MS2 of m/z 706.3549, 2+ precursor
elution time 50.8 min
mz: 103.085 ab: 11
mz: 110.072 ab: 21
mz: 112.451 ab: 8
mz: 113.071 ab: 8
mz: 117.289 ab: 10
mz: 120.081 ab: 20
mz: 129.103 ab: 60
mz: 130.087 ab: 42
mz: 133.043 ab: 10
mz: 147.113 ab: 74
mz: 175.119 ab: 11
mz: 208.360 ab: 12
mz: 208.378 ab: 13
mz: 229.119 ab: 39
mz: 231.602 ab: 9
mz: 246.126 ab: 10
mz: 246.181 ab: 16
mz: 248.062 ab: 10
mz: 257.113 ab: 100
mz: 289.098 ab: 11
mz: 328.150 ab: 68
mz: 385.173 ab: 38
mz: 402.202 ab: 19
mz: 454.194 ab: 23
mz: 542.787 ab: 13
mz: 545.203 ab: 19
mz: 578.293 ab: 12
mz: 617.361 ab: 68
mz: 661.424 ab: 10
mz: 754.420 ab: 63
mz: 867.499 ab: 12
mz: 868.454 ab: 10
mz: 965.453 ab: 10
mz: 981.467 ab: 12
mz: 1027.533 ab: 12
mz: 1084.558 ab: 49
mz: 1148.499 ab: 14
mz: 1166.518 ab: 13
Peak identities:
110.07	Imm-H
129.10	y1-H2O
130.09	y1-NH3
133.04	Imm-C(cam)
147.11	y1
229.12	a2
246.18	y2
257.11	b2
289.10	internal-AGC[Carbamidomethyl]
328.15	b3
385.17	b4
542.79	y10++
545.20	b5
617.36	y6
754.42	y7
867.50	y8
965.45	b9
1027.53	y9
1084.56	y10
1166.52	b11
First choice: [Formyl]-DLAGC[Carbamidomethyl]IHGLSNVK, 0.90
Modified residues: formylation on the N-terminus and carbamidomethylation on C5; Chemical formula: C59H98N18O20S; Matched intensity: 77%; Cleavages seen: 9 of 12; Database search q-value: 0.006; Measured neutral mass: 1410.695 Da; Order not fixed by the main ion series: D1-L2, G8-L9, S10-N11

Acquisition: The sample derives from Homo sapiens. The sample: run type: fraction series; material: kidney cortex biopsy, pooled; fraction: gel slice 14. Proteins were proteolysed with trypsin. Analysis was carried out on Q Exactive HF.